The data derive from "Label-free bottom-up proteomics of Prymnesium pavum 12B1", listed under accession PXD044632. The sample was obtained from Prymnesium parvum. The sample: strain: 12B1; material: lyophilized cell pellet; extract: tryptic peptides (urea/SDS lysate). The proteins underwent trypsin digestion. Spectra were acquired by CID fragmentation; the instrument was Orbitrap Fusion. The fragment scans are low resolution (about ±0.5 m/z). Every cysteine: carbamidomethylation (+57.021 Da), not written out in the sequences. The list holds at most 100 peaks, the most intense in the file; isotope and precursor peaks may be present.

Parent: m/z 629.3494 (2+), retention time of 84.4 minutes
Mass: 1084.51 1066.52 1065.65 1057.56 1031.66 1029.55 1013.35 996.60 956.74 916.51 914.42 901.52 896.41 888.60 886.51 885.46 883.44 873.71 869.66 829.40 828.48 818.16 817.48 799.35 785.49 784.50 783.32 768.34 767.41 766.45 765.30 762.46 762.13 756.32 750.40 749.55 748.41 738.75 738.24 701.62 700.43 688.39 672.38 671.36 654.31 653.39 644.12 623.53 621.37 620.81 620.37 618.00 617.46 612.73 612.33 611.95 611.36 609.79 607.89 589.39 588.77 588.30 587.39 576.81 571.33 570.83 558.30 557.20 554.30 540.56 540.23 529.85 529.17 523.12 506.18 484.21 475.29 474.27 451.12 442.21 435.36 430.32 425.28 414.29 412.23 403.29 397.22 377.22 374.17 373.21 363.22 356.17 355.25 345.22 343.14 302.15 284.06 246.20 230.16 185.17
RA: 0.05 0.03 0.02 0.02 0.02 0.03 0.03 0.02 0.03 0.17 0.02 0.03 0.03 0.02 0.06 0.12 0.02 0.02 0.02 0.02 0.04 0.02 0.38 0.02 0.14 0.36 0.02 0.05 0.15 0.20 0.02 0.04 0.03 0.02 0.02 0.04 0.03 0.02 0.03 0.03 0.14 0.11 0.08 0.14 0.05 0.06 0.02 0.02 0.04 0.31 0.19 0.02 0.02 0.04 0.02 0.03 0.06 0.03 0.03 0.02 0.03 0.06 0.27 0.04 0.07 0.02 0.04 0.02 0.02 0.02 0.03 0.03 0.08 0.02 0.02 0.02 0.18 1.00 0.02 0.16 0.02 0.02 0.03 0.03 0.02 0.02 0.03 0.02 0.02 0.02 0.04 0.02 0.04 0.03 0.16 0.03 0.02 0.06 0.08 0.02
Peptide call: SLTAGQLLPMAR - 99%
Calculated mass: 1256.6911 Da | Mass error: -5.4 ppm | Intensity explained: 51% | Bonds covered: 9 of 11 | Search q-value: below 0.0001 | Source protein: Uncharacterized protein (AB1Y20_019061, A0AB34JT36) | Protein's organism: Prymnesium parvum | Precursor neutral mass: 1256.684 Da
Ions assigned:
246.20  y2
302.15  b3
345.22  a4
355.25  b4-H2O
373.21  b4
377.22  y3
430.32  b5
474.27  y4
475.29  y4 13C
540.23  b6-H2O
558.30  b6
587.39  y5
588.30  y5 13C
620.37  prec-H2O++
653.39  b7-H2O
671.36  b7
672.38  b7 13C
700.43  y6
701.62  y6 13C
766.45  b8-H2O
784.50  b8
785.49  b8 13C
828.48  y7
829.40  y7 13C
885.46  y8
886.51  y8 13C
1057.56  y10
1066.52  b11-NH3